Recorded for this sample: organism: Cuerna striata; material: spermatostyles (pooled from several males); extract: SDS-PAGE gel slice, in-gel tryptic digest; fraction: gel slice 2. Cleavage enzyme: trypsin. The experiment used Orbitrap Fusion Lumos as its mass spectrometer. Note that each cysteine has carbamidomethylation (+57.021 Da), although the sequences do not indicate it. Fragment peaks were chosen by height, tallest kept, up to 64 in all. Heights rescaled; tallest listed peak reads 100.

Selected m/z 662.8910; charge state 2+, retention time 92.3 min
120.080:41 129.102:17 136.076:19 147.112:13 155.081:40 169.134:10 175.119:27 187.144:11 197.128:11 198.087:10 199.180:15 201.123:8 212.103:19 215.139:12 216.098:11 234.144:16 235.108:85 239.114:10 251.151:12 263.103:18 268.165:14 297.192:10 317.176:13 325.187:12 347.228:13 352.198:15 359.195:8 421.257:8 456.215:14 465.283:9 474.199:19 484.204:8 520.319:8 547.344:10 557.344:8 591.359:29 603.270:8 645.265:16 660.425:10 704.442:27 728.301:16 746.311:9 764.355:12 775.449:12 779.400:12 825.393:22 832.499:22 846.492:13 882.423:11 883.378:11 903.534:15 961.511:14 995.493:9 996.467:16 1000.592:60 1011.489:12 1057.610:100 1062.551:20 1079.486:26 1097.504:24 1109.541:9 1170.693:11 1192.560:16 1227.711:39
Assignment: PGLGPAQIAVVFR (almost certain)
Chemical formula: C62H101N17O15; Mass error: +0.9 ppm; Intensity explained: 39%; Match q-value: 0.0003; Protein: Epoxide hydrolase (g.14003, A0A1B6GSE4); Residues: 198-210
Fragment ions:
120.080 41 imm(F)
129.102 17 unassigned
136.076 19 unassigned
147.112 13 unassigned
155.081 40 b2+
169.134 10 unassigned
175.119 27 y1+
187.144 11 unassigned
197.128 11 unassigned
198.087 10 unassigned
199.180 15 unassigned
201.123 8 unassigned
212.103 19 unassigned
215.139 12 unassigned
216.098 11 unassigned
234.144 16 unassigned
235.108 85 unassigned
239.114 10 unassigned
251.151 12 unassigned
263.103 18 unassigned
268.165 14 b3+
297.192 10 a4+
317.176 13 unassigned
325.187 12 b4+
347.228 13 unassigned
352.198 15 unassigned
359.195 8 unassigned
421.257 8 y3+
456.215 14 unassigned
465.283 9 unassigned
474.199 19 unassigned
484.204 8 unassigned
520.319 8 y4+
547.344 10 unassigned
557.344 8 unassigned
591.359 29 y5+
603.270 8 unassigned
645.265 16 unassigned
660.425 10 unassigned
704.442 27 y6+
728.301 16 unassigned
746.311 9 unassigned
764.355 12 unassigned
775.449 12 unassigned
779.400 12 unassigned
825.393 22 unassigned
832.499 22 y7+
846.492 13 unassigned
882.423 11 unassigned
883.378 11 unassigned
903.534 15 y8+
961.511 14 unassigned
995.493 9 unassigned
996.467 16 unassigned
1000.592 60 y9+
1011.489 12 unassigned
1057.610 100 y10+
1062.551 20 unassigned
1079.486 26 unassigned
1097.504 24 unassigned
1109.541 9 unassigned
1170.693 11 y11+
1192.560 16 unassigned
1227.711 39 y12+